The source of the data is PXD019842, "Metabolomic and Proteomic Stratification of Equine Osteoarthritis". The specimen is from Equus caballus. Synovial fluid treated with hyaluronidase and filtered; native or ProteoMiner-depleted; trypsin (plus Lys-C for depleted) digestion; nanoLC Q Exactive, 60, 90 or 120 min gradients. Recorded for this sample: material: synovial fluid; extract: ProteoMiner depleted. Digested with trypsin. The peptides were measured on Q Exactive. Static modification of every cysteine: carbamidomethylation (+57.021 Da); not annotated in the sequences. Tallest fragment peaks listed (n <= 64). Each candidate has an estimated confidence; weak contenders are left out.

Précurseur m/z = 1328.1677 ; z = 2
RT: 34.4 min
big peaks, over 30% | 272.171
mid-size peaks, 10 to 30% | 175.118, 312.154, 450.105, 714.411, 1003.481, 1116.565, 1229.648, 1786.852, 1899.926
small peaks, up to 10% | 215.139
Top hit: ELSLAGNALGDEGAQLLCESLLEPR (0.90)
Modified residues: only the fixed ones
Chemical formula: C112H187N31O41S
Monoisotopic mass: 2654.3221 Da
Precursor mass error: -0.5 ppm
Matched intensity: 94%
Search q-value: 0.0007
Protein: Ribonuclease inhibitor (RNH1, A0A3Q2GW51)
Residues: 510-534
Protein's organism: Equus caballus
Measured neutral mass: 2654.321 Da
Order not fixed by the main ion series: E1-A8, G10-Q15, C18-E19, S20-E23
Assignments: 272.171 -> y_2; 1003.481 -> y_8; 1786.852 -> y_16; 1116.565 -> y_9; 1899.926 -> y_17; 1229.648 -> y_10; 714.411 -> y_6; 312.154 -> b_3-H2O; 175.118 -> y_1; 215.139 -> a_2